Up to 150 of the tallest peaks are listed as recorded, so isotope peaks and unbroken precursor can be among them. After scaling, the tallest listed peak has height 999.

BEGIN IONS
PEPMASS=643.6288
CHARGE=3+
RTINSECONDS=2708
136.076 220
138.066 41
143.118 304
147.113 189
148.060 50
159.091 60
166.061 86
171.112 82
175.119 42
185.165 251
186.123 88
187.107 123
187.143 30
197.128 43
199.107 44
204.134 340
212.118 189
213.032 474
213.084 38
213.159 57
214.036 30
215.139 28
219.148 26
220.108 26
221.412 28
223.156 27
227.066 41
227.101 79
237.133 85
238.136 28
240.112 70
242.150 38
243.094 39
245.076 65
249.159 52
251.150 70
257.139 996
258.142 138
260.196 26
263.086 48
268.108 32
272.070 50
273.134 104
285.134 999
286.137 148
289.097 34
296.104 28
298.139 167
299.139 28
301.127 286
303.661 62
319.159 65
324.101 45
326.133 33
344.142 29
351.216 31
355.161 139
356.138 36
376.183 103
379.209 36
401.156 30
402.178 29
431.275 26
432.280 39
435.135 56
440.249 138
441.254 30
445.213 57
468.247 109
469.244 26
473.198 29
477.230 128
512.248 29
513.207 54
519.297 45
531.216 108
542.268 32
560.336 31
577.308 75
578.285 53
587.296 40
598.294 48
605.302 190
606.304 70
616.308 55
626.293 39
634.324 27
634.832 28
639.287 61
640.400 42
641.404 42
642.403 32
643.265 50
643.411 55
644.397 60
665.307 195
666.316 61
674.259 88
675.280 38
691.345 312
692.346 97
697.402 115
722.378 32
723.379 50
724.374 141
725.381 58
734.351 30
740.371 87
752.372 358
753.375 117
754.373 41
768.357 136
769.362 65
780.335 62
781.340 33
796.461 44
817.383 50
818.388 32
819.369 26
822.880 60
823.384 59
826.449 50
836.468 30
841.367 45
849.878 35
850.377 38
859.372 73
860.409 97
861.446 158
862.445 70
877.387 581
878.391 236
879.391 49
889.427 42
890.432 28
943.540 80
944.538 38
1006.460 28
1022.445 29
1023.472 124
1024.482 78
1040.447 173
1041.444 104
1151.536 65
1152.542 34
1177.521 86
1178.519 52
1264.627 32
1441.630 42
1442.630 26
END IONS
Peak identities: y(1) +K (147.11), y(2) +G (204.13), y(3) +D (319.16), y(4) +G (376.18), y(5) +T (477.23), y(6) +T (578.29), y(7) +S (665.31), y(8) +D (780.34), y(9) +P (877.39), y(10) +Y (1040.45), y(11) +H (1177.52), y(16)(2+) (822.88), b(2) +HF (285.13), b(6) (639.29), b(7) +I (752.37), b(8) +H (889.43), b(8)(2+) (445.21), y(2)-H2O (186.12), y(2)-NH3 (187.11), y(9)-H2O (859.37), y(10)-H2O (1022.45), b(7)-H2O (734.35), b(14)-H2O(2+) (768.36), a(2) (257.14), a(7) (724.37), int. GI-CO (143.12), int. GI (171.11), int. PE-CO (199.11), int. PD (213.08), int. IH-CO (223.16), int. PE (227.10), int. AGI (242.15), int. IH (251.15), int. HY-CO (273.13), int. PEA (298.14), int. HY (301.13), int. PEAG (355.16), int. AGIH (379.21), int. PEAGI (468.25), int. HYPD (513.21), int. PEAGIH (605.30), Imm-Y (136.08), a(2) isotope (258.14), b(2) isotope (286.14), int. PEA isotope (299.14), int. PEAGIH isotope (606.30), y(7) isotope (666.32), a(7) isotope (725.38), b(7) isotope (753.38), b(7) 2nd isotope (754.37), y(8) isotope (781.34), y(16)(2+) isotope (823.38), y(9) isotope (878.39), y(9) 2nd isotope (879.39), b(8) isotope (890.43), y(10) isotope (1041.44), y(11) isotope (1178.52)
Best hit: HFPEAGIHYPDSTTGDGK [0.99]
Molecular formula: C85H121N23O29 | Calculated mass: 1927.8701 Da | Explained intensity: 60% | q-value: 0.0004 | From protein: NADH dehydrogenase [ubiquinone] 1 alpha subcomplex subunit 10, mitochondrial (NDUFA10, O95299) | Organism: Homo sapiens

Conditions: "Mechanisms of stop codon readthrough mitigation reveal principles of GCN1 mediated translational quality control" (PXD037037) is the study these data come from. Species in the dataset: Caenorhabditis elegans and Homo sapiens. The digesting enzyme was trypsin. MS2 spectra: HCD, acquired on Q Exactive HF.